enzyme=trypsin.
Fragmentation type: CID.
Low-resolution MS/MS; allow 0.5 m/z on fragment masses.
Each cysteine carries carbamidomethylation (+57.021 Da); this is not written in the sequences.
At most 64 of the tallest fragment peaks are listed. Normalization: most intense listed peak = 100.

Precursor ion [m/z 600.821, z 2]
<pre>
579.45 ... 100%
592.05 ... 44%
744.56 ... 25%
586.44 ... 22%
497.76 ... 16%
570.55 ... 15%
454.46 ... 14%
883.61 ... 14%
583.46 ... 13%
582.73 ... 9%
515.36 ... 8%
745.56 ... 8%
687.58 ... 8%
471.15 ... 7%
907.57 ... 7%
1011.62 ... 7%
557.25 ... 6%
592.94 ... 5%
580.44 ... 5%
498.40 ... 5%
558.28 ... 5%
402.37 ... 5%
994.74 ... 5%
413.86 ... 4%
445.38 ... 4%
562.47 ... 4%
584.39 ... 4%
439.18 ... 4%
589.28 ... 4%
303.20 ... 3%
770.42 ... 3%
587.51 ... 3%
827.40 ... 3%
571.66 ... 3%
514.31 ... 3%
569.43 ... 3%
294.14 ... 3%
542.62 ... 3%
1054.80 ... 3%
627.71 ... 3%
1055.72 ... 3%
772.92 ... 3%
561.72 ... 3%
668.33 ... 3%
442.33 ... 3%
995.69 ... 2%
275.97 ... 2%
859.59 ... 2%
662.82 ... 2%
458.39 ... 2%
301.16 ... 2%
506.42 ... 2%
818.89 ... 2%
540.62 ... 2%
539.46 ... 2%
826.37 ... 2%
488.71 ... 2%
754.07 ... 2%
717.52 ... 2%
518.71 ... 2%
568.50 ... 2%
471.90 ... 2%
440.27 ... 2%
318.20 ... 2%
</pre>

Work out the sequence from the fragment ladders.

The uncharged mass of the precursor at m/z 600.821 (2+) is 1199.627 Da.

y fragments, read from the C-terminus, starting with one water and one proton (19.018):
y2 303.20: +284.18 = tentatively F + H, or H + M(+15.99), or K/Q + R, order unknown
y3 402.37: +99.17 = V
y4 515.36: +112.99 = L/I
y5 586.44: +71.08 = A
y6 687.58: +101.14 = T
y7 744.56: +56.98 = G
y8 907.57: +163.01 = Y
y9 994.74: +87.17 = S
Subtract the last y ion from the whole peptide (MH+): 205.89 = residues left unassigned

b series, read from the N-terminus, beginning at a proton (1.007):
b2 294.14: +293.13 = tentatively H + R, order unknown
b4 514.31: +220.17 = tentatively G + Y, order unknown

Sequence with mass gaps: <205.89>SYGTALV<284.18>. L is written for L/I.

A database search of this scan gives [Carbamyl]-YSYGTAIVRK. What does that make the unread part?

205.89 = [Carbamyl]-Y (calculated 206.069)
284.18 = RK (calculated 284.196)
The peptide's calculated mass is 1199.630 Da.

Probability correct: 85%
Matched peaks: 303.20 is y(2)+ +RK; 402.37 is y(3)+ +V; 515.36 is y(4)+ +I; 586.44 is y(5)+ +A; 687.58 is y(6)+ +T; 744.56 is y(7)+ +G; 907.57 is y(8)+ +Y; 454.46 is y(8)++; 994.74 is y(9)+ +S; 497.76 is y(9)++; 294.14 is b(2)+ +[Carbamyl]-YS; 514.31 is b(4)+ +YG; 568.50 is y(5)-H2O+; 569.43 is y(5)-NH3+; 439.18 is b(3)-H2O+; 668.33 is b(6)-H2O+; 592.05 is parent-H2O++; 587.51 is y(5)+ 13C; 745.56 is y(7)+ 13C; 995.69 is y(9)+ 13C